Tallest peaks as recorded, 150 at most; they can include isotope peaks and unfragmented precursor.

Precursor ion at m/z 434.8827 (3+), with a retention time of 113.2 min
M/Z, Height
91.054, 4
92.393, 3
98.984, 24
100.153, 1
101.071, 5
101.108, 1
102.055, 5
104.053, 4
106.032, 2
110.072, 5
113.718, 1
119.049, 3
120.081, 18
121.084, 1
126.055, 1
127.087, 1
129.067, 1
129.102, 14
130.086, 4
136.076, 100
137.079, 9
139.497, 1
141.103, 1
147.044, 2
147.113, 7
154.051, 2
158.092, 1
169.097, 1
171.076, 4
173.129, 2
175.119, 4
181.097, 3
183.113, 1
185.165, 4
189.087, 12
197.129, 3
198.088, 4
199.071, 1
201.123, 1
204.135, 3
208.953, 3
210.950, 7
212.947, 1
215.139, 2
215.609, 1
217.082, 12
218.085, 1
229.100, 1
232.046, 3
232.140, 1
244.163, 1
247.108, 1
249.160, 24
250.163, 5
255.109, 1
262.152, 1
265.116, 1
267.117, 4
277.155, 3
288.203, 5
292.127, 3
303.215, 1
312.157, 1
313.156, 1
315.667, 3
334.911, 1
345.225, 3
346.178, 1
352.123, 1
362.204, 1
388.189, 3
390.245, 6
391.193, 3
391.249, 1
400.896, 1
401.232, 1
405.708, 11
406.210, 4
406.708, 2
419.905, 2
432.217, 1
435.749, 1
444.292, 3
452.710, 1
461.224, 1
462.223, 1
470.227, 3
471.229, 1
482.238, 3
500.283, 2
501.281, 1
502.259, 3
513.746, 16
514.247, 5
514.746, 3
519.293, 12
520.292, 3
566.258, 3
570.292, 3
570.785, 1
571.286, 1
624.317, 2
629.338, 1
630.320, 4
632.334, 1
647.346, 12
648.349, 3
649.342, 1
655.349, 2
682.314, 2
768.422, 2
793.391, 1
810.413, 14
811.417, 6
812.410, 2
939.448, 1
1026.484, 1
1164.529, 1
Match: YLSEYQESRK (99%)
Mods: none
Formula: C57H87N15O20
Bonds covered: 9 of 9
Species: Helicobacter pylori
Precursor neutral mass: 1301.626 Da
Stretches of unproven order: none
Marked peaks:
ion	m/z
imm. Q	101.071
imm. K	101.108
imm. E	102.055
y1-H2O	129.102
y1-NH3	130.086
imm. Y	136.076
imm. Y 13C	137.079
y1	147.113
LS-CO internal	173.129
LS-H2O internal	183.113
SE-CO internal	189.087
SE-H2O internal	199.071
LS internal	201.123
SE internal	217.082
SE internal 13C	218.085
a2	249.160
a2 13C	250.163
b2	277.155
YQ internal	292.127
y2	303.215
y5-NH3 2+	315.667
b3-H2O	346.178
y3	390.245
y3 13C	391.249
y6 2+	405.708
y6 2+ 13C	406.210
y6 2+ 13C2	406.708
y7-H2O 2+	461.224
y7 2+	470.227
y4-H2O	501.281
y4-NH3	502.259
y8 2+	513.746
y8 2+ 13C	514.247
y8 2+ 13C2	514.746
y4	519.293
y4 13C	520.292
y9 2+	570.292
y5-H2O	629.338
y5-NH3	630.320
y5	647.346
y5 13C	648.349
y6-NH3	793.391
y6	810.413
y6 13C	811.417
y7	939.448
y8	1026.484

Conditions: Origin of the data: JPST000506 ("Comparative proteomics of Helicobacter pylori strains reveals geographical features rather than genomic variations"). The proteins were cleaved with trypsin.